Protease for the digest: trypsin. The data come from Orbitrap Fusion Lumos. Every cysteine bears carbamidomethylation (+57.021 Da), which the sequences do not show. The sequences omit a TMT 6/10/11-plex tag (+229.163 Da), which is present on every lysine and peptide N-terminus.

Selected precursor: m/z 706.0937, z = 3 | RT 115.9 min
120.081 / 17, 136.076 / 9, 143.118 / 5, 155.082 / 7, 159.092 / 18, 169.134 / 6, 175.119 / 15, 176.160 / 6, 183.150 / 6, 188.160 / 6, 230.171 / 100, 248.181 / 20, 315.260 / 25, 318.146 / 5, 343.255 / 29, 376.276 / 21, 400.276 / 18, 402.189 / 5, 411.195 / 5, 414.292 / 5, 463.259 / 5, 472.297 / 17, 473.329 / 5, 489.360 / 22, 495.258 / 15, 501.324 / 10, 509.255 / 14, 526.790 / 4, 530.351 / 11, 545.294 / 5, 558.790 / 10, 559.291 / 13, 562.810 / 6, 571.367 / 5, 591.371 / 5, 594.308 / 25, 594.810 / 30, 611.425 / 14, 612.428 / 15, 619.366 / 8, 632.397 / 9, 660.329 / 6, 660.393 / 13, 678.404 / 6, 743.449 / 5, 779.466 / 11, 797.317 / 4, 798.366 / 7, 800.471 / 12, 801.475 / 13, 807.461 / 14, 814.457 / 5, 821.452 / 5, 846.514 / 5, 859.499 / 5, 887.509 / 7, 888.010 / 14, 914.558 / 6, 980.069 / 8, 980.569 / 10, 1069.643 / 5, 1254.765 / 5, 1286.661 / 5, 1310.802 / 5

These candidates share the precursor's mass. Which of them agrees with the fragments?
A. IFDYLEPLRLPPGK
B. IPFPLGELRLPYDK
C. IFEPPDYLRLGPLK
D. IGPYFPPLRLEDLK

Answer: D
Match counts for b and y ions: 4 for A, 4 for B, 6 for C and 9 for D.

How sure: 0.99
Ions assigned: Imm-F (120.08); Imm-Y (136.08); intact tag (230.17); a1 (315.26); GPY internal (318.15); b1 (343.26); y1 (376.28); b2 (400.28); y2 (489.36); a4 (632.40); b4 (660.39); a5 (779.47); b5 (807.46); b12^2+ (814.46); y5 (846.51); y13^2+ (887.51); y13^2+ isotope (888.01)